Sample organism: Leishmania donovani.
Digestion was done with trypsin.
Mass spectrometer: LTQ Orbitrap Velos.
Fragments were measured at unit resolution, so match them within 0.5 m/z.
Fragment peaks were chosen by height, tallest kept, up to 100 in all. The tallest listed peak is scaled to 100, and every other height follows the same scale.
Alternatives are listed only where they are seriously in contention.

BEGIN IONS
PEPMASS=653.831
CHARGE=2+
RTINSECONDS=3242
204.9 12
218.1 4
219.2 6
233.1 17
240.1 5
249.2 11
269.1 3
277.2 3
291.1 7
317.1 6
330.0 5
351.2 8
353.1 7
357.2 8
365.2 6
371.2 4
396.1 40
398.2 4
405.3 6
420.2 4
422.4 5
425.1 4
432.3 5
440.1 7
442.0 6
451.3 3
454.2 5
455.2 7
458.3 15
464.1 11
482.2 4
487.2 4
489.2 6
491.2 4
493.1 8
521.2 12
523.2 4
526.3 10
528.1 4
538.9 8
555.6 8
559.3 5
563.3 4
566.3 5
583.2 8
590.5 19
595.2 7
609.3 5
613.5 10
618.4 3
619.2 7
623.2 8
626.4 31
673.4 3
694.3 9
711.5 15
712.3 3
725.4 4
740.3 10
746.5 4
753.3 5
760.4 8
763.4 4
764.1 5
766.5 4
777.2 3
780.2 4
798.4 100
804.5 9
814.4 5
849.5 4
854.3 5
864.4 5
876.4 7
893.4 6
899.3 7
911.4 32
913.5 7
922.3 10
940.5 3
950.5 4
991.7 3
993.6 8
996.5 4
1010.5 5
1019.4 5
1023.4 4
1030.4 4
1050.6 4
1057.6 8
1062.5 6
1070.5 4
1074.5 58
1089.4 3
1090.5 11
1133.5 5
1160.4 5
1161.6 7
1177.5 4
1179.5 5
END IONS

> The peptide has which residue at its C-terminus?
Lysine, K.

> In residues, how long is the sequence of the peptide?
11 residues in total.

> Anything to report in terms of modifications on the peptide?
None to report.

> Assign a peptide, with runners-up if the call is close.
TMYLSQEHVAK, 99%

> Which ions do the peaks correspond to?
y2 218.1
b2 233.1
y3 317.1
b3 396.1
y4 454.2
b4-H2O 491.2
y5 583.2
y6-NH3 694.3
y6 711.5
y7 798.4
y8-H2O 893.4
y8 911.4
y9 1074.5
b9 1089.4
b10 1160.4

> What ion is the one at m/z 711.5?
m/z: 711.5 | Ion: y6 | Description: the last 6 residues (QEHVAK), charge 1+

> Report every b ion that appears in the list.
b2, b3, b9 and b10.

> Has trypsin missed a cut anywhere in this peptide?
No missed sites.